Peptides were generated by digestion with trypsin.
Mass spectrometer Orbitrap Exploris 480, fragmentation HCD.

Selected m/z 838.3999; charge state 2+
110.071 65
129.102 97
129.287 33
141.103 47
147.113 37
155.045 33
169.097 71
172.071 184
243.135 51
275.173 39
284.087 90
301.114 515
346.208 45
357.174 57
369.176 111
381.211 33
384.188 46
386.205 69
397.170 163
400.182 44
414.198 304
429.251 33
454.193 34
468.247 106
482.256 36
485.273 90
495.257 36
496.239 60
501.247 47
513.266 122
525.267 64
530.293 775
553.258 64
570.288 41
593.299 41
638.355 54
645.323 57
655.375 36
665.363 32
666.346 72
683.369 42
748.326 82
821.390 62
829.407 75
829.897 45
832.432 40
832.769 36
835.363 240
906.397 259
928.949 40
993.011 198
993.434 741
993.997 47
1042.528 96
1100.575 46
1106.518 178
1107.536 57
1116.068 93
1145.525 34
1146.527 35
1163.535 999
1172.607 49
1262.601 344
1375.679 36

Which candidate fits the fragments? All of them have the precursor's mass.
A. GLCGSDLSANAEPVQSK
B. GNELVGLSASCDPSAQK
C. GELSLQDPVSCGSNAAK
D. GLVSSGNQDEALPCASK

GNELVGLSASCDPSAQK, option B. The b and y ion matches total 1 for A, 19 for B, 2 for C and 1 for D.

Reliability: 0.99
Assignments: 129.102 = y1-H2O, 147.113 = y1, 155.045 = b2-NH3, 172.071 = b2, 243.135 = int(EL), 275.173 = y2, 284.087 = b3-NH3, 301.114 = b3, 346.208 = y3, 357.174 = int(NEL), 384.188 = int(PSAQ), 386.205 = a4, 397.170 = b4-NH3, 414.198 = b4, 485.273 = a5, 495.257 = b5-H2O, 496.239 = b5-NH3, 513.266 = b5, 530.293 = y5, 553.258 = b6-NH3, 570.288 = b6, 645.323 = y6, 655.375 = a7, 665.363 = b7-H2O, 666.346 = b7-NH3, 683.369 = b7, 748.326 = y7, 829.897 = precursor-NH3++, 835.363 = y8, 906.397 = y9, 993.434 = y10, 1106.518 = y11, 1145.525 = y12-H2O, 1146.527 = y12-H2O 13C, 1163.535 = y12, 1262.601 = y13, 1375.679 = y14